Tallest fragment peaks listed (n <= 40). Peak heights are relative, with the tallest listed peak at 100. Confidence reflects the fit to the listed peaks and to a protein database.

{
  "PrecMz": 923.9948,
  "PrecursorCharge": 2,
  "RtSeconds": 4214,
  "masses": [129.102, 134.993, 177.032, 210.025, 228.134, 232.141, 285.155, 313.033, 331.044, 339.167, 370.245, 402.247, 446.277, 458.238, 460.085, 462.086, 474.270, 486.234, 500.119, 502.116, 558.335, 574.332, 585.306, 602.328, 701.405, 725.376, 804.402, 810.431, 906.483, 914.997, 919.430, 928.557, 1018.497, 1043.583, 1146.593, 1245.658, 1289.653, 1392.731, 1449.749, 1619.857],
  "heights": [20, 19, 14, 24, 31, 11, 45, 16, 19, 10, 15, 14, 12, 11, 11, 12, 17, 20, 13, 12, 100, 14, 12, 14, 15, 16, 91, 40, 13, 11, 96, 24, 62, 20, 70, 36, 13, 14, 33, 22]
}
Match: VQGLGFVKVN[Deamidated]MDGVGIGR - secure, 99%
Chemical formula: C81H135N23O24S
Mass error: -1.1 ppm
Explained intensity: 74%
Cleavages seen: 12 of 17
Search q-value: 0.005
Observed mass: 1845.975 Da
Order not shown by the fragments: V1-Q2, M11-D12, G13-V14, G15-I16, G17-R18
Fragment assignments:
m/z 228.13: b_2
m/z 232.14: y_2
m/z 285.16: b_3
m/z 402.25: y_4
m/z 558.34: y_6
m/z 574.33: a_6
m/z 585.31: b_6-NH3
m/z 602.33: b_6
m/z 725.38: y_14^2+
m/z 804.40: y_8
m/z 810.43: y_16^2+
m/z 915.00: p-H2O^2+
m/z 919.43: y_9
m/z 928.56: b_9
m/z 1018.50: y_10
m/z 1043.58: b_10
m/z 1146.59: y_11
m/z 1245.66: y_12
m/z 1289.65: b_12
m/z 1392.73: y_13
m/z 1449.75: y_14
m/z 1619.86: y_16

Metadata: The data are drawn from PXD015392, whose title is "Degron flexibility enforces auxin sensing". Derived from Arabidopsis thaliana. enzyme=trypsin. Note that the instrument was Q Exactive Plus.